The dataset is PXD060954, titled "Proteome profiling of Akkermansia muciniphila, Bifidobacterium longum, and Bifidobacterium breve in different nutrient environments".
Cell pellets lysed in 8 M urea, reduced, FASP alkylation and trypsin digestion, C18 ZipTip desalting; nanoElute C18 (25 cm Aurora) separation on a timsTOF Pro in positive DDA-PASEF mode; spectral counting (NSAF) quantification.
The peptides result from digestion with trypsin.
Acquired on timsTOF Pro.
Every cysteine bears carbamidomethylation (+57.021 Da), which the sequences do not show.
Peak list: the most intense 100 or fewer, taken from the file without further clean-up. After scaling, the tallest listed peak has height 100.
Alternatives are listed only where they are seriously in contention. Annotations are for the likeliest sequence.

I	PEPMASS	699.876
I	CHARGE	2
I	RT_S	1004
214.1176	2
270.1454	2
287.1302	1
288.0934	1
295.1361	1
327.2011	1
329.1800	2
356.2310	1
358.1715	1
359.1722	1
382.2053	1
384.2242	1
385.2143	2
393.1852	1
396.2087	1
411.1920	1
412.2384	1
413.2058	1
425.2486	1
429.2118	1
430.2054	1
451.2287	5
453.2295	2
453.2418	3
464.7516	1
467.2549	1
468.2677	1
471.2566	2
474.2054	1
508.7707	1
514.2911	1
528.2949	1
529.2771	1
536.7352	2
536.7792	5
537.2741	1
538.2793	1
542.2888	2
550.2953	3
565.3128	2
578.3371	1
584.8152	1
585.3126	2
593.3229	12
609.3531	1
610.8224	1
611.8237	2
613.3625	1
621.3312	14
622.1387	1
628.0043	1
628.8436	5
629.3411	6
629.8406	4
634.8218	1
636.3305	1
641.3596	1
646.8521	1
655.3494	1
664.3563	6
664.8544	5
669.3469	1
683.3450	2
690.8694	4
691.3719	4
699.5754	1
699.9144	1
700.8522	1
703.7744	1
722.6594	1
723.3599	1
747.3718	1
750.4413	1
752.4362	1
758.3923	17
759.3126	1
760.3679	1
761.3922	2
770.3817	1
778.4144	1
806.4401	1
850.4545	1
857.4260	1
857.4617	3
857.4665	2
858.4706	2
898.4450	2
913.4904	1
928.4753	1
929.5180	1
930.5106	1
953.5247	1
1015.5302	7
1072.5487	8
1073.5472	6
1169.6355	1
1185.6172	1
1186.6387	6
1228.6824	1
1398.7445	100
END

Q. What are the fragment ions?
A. y3 at 451.2287, y4 at 550.2953, y5 at 621.3312, y6 at 758.3923, y7 at 857.4617, y8++ at 464.7516, y9 at 1015.5302, y10 at 1072.5487, y10++ at 536.7792, y11++ at 593.3229, y12++ at 628.8436, y13++ at 664.3563, b3 at 214.1176, b4 at 327.2011, b5 at 384.2242, b6 at 471.2566, b7 at 542.2888, b8 at 641.3596, b9 at 778.4144, y2-NH3 at 287.1302, y11-NH3++ at 584.8152, y13-H2O++ at 655.3494, b6-H2O at 453.2418, b11-H2O at 930.5106, a5 at 356.2310, a8 at 613.3625, prec-H2O++ at 690.8694, prec at 1398.7445, int(ALGS) at 329.1800, y12++ 13C at 629.3411, y12++ 13C2 at 629.8406, y13++ 13C at 664.8544, prec-H2O++ 13C at 691.3719, y7 13C at 858.4706, y10 13C at 1073.5472

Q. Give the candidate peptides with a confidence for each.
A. AAALGSAVHAVFER (confidence 0.99)

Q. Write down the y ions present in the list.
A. y3, y4, y5, y6, y7, y8, y9, y10, y11, y12 and y13.

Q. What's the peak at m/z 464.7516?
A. m/z 464.7516 is identified as y8++, representing the last 8 residues (AVHAVFER), charge 2+.

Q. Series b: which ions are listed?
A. b3, b4, b5, b6, b7, b8 and b9.